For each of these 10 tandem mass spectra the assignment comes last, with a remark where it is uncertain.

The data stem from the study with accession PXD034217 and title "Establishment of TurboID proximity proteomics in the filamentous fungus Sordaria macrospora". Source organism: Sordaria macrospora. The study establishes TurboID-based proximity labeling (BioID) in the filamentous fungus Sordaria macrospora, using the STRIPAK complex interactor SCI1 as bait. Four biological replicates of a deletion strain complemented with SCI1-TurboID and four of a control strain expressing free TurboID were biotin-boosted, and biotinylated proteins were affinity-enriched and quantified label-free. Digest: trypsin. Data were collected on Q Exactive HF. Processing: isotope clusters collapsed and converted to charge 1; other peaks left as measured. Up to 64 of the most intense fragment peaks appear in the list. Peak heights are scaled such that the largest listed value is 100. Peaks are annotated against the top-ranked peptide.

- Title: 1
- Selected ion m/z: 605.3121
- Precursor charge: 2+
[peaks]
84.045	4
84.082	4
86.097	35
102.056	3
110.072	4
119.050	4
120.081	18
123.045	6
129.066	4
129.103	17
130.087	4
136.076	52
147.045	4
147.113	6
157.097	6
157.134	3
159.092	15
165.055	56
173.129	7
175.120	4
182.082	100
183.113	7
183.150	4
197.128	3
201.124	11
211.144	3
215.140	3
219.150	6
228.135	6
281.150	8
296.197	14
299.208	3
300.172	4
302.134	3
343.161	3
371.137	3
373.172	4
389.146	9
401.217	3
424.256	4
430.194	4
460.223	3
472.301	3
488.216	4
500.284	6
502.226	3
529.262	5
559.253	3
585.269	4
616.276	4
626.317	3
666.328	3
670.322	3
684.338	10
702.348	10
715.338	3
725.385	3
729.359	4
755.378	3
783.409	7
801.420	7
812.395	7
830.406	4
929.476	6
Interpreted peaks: none made
Peptide: unassigned
Observed mass: 1208.610 Da

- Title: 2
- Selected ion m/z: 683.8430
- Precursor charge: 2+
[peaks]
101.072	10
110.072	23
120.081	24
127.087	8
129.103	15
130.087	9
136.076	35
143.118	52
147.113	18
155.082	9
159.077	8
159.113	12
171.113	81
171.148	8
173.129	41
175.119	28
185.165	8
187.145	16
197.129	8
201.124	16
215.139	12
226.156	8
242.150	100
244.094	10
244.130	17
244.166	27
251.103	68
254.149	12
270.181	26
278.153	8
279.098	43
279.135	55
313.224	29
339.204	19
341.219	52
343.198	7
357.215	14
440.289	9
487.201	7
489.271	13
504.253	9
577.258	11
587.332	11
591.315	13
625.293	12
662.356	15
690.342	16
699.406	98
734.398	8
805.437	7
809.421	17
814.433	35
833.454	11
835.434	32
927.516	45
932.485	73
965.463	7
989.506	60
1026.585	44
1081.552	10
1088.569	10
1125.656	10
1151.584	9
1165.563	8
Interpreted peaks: 175.119 is y1 +R, 625.293 is y5, 835.434 is y7 +PI, 932.485 is y8 +P, 989.506 is y9 +G, 1088.569 is y10 +V, 279.098 is b2 +DY, 251.103 is a2, 254.149 is internal-VGP, 120.081 is immonium F, 136.076 is immonium Y
Peptide: DYVGPPIFTSDR 0.80
Observed mass: 1365.671 Da

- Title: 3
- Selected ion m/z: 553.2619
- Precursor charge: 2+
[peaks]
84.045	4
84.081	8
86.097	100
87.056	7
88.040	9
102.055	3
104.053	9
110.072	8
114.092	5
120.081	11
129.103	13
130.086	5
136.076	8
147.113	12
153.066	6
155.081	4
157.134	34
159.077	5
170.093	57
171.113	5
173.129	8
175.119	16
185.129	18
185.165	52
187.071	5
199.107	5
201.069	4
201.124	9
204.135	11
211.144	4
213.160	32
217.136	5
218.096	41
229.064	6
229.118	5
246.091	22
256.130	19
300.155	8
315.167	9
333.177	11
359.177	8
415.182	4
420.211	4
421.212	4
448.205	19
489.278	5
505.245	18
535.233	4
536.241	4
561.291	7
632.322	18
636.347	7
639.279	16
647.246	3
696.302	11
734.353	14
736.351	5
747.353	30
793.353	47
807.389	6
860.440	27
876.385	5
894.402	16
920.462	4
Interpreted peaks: 147.113 is y1 +K, 204.135 is y2 +G, 333.177 is y3 +E, 448.205 is y4 +D, 561.291 is y5 +I, 632.322 is y6 +A, 747.353 is y7 +D, 860.440 is y8 +I, 246.091 is b2 +NM, 359.177 is b3 +I, 129.103 is y1-18, 130.086 is y1-17, 315.167 is y3-18, 229.064 is b2-17, 87.056 is a1, 218.096 is a2, 300.155 is internal-IDA, 415.182 is internal-DAID, 84.045 is immonium E-18, 84.081 is immonium K-17, 86.097 is immonium L/I, 88.040 is immonium D, 102.055 is immonium E, 104.053 is immonium M
Peptide: NMIDAIDEGK 0.99
Backbone bonds with an ion: 8 of 9
Observed mass: 1104.509 Da
Order not fixed by the main ion series: N1-M2

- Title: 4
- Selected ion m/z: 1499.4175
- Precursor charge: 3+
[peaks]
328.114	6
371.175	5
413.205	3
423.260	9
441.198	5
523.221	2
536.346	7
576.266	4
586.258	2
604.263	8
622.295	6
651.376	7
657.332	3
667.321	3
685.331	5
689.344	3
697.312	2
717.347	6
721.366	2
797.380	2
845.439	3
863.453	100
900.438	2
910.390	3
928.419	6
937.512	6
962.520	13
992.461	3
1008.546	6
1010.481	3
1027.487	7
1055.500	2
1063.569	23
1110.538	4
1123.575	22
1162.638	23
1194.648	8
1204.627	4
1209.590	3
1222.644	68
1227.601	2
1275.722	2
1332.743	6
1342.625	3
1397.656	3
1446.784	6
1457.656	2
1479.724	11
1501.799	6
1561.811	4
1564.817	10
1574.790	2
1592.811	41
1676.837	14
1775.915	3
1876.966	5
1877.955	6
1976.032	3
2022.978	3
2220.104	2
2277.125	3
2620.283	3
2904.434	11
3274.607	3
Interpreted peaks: none made
Peptide: no confident match
Observed mass: 4495.231 Da

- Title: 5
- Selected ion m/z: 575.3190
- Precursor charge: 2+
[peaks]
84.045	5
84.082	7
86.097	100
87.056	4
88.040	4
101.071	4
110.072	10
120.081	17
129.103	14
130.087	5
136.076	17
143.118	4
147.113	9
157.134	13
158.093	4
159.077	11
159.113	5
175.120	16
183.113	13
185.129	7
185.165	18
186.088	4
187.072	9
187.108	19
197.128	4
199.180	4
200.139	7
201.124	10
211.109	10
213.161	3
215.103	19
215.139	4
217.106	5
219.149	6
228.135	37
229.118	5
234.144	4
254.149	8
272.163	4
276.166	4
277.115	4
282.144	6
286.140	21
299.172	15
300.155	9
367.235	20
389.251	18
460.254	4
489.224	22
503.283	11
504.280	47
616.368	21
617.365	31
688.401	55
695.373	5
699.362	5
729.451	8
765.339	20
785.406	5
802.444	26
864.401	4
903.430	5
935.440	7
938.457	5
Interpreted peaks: none made
Peptide: unidentified
Observed mass: 1148.623 Da

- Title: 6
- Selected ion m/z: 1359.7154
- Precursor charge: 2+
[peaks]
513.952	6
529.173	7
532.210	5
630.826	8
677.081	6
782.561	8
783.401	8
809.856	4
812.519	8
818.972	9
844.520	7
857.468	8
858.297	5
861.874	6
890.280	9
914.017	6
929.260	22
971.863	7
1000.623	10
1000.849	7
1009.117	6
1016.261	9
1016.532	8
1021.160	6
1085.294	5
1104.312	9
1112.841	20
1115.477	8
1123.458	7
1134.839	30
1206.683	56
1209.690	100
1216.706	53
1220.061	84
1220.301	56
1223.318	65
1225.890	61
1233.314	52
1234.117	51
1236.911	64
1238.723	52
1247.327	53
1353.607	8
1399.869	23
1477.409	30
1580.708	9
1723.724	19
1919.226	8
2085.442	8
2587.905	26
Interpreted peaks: none made
Peptide: none found
Observed mass: 2717.416 Da

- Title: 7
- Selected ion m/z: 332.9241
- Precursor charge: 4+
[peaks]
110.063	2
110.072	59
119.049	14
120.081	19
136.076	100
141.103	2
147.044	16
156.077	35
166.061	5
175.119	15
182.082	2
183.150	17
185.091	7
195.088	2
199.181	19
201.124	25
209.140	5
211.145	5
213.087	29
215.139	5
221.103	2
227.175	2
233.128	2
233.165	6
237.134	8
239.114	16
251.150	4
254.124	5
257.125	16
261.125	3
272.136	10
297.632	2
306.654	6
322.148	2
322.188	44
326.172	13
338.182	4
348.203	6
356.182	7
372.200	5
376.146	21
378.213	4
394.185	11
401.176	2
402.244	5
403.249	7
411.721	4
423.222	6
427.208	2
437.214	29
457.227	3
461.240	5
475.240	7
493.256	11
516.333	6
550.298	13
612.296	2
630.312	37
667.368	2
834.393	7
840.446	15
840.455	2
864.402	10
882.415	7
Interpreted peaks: none made
Peptide: no reliable match
Observed mass: 1327.667 Da

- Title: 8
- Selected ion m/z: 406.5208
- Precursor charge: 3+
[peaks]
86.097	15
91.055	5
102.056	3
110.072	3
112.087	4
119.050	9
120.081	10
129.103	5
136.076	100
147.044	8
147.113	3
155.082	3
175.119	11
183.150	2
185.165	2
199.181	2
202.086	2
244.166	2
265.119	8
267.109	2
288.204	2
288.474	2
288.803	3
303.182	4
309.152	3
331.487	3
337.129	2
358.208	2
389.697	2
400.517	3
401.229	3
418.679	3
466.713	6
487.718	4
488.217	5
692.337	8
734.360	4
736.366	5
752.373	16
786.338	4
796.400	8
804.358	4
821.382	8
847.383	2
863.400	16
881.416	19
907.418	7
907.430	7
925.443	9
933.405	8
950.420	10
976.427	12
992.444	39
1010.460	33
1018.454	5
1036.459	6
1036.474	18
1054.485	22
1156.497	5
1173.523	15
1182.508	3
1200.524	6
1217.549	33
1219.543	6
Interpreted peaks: none made
Peptide: none found
Observed mass: 1216.541 Da

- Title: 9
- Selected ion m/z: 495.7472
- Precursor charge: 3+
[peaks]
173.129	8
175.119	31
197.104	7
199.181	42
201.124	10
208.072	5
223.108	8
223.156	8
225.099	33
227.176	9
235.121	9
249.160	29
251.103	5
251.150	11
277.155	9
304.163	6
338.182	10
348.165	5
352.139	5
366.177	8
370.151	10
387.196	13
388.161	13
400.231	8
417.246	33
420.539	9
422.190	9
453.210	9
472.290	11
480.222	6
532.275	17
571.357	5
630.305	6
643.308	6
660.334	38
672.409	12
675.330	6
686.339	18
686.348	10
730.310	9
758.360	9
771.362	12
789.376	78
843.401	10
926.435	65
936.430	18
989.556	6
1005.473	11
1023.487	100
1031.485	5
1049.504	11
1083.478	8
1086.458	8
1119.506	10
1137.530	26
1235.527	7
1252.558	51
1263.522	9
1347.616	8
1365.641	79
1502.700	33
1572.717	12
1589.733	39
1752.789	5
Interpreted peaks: none made
Peptide: none found
Observed mass: 1484.220 Da

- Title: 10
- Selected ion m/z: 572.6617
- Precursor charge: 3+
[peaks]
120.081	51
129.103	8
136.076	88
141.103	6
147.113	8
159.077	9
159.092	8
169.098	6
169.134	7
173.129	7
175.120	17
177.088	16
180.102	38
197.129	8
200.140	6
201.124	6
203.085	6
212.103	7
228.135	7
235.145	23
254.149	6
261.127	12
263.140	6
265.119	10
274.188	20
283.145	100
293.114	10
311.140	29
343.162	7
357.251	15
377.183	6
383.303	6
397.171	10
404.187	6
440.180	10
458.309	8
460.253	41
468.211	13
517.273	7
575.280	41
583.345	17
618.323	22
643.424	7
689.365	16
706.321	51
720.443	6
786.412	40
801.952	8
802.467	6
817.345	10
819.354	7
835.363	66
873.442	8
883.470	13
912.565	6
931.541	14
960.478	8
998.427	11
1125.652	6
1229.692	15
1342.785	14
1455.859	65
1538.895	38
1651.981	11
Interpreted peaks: none made
Peptide: none found
Observed mass: 1714.963 Da